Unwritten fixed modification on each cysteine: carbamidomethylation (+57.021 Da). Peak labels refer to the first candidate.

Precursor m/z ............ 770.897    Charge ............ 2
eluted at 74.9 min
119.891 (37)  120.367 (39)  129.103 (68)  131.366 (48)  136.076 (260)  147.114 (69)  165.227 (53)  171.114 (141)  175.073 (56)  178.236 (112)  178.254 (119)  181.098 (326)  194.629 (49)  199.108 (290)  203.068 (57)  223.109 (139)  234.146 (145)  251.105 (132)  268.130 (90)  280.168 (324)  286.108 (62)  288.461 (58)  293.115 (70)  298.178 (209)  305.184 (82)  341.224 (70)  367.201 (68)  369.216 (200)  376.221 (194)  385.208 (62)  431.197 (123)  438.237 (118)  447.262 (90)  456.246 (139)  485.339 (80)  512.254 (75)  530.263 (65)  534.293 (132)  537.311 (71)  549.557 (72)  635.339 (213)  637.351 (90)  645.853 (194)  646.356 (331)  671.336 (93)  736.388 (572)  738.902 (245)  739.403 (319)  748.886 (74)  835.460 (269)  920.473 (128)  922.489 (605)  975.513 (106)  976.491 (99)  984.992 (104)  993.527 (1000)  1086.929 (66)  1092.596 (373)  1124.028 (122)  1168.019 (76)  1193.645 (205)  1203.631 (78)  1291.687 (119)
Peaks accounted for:
ion	m/z
y1 +K	147.114
y2 +S	234.146
y3 +A	305.184
y4 +A	376.221
y5 +A	447.262
y6 +S	534.293
y7 +T	635.339
y8 +T	736.388
y9 +V	835.460
y10 +S	922.489
y11 +A	993.527
y12 +V	1092.596
y13 +T	1193.645
y14++ +P	645.853
b2 +YS	251.105
y1-H2O	129.103
y11-H2O	975.513
y11-NH3	976.491
b4-H2O	431.197
b5-H2O	530.263
a2	223.109
int. VA	171.114
int. PT-H2O	181.098
int. PT	199.108
int. PTV-H2O	280.168
int. PTV	298.178
int. PTVA	369.216
int. SPTV	385.208
int. PTVAS	456.246
Imm-Y	136.076
Proposed peptide: YSPTVASVTTSAAASK (99%)
PTMs: none
Formula: C66H109N17O25
Theoretical neutral mass: 1539.7781 Da
Matched intensity: 68%
Bonds covered: 14 of 15
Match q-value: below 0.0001

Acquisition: Species sampled: Caenorhabditis elegans. enzyme=trypsin. Which instrument and fragmentation? Orbitrap Fusion Lumos and HCD.